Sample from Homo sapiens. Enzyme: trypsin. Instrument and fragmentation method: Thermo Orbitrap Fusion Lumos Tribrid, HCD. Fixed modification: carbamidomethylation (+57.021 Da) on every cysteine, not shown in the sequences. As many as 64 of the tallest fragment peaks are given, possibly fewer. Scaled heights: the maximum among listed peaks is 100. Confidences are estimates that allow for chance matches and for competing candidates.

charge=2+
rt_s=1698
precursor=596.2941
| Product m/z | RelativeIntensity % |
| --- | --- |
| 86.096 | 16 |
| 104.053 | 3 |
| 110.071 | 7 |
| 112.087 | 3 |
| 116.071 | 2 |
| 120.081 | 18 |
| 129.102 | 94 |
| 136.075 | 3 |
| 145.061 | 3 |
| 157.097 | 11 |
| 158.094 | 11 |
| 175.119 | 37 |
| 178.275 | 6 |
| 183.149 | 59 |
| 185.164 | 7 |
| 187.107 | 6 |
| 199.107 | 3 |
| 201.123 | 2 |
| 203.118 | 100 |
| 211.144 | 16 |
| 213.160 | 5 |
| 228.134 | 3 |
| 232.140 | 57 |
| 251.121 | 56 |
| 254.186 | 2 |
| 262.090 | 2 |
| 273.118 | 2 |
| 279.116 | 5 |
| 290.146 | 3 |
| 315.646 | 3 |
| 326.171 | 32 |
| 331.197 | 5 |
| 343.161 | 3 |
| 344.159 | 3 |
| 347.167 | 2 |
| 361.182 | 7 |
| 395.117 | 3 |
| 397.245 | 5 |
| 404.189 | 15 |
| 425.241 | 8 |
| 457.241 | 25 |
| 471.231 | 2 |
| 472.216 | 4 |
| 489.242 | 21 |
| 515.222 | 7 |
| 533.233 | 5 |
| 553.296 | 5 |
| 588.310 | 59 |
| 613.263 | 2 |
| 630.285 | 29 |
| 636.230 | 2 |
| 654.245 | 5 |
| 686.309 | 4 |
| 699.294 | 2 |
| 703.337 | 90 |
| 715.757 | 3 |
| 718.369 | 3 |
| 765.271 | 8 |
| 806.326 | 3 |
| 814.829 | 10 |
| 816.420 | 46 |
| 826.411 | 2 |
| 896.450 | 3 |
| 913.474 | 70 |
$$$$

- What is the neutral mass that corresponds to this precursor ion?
  Using (m/z − 1.00728) × 2, the mass is 1190.574 Da.

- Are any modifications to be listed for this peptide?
  None.

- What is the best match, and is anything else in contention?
  FMPLDVQADR
Probability: 0.99
Runners-up: none

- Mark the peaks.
  913.474 -> y8; 183.149 -> internal PL-CO; 588.310 -> y5; 251.121 -> a2; 816.420 -> y7; 175.119 -> y1; 326.171 -> internal PLD; 457.241 -> y8++; 489.242 -> y4; 120.081 -> immonium F; 211.144 -> internal PL; 86.096 -> immonium L/I; 158.094 -> y1-NH3; 425.241 -> internal PLDV; 361.182 -> y3; 279.116 -> b2; 553.296 -> internal PLDVQ; 472.216 -> y4-NH3; 686.309 -> y6-NH3; 290.146 -> y2; 104.053 -> immonium M; 896.450 -> y8-NH3; 343.161 -> internal DVQ; 228.134 -> internal VQ; 112.087 -> immonium R-NH3; 344.159 -> y3-NH3; 273.118 -> y2-NH3; 471.231 -> y4-H2O